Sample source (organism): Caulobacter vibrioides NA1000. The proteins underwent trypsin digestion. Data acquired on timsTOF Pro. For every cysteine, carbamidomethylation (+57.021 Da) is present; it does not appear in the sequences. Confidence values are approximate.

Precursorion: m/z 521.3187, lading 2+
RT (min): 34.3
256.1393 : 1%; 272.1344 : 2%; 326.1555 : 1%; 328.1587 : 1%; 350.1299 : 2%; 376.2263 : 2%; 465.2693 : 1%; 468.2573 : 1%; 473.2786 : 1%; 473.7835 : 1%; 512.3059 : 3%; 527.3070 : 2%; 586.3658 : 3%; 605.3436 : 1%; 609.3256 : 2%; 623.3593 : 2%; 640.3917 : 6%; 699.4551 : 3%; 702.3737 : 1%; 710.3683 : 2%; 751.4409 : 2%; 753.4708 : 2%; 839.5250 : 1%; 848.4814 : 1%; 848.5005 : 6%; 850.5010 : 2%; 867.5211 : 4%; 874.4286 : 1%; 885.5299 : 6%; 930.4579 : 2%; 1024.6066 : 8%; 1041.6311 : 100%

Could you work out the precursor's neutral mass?
(m/z − 1.00728) × 2 = 1040.623 Da.

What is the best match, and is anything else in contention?
RWIALLNR (99%)

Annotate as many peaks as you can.
586.3658 y5 | 699.4551 y6 | 885.5299 y7 | 527.3070 b4 | 640.3917 b5 | 753.4708 b6 | 867.5211 b7 | 272.1344 y2-NH3 | 623.3593 b5-NH3 | 850.5010 b7-NH3 | 839.5250 a7 | 1041.6311 parent

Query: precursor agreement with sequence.
m/z (calc) = 521.3194; error = -1.4 ppm.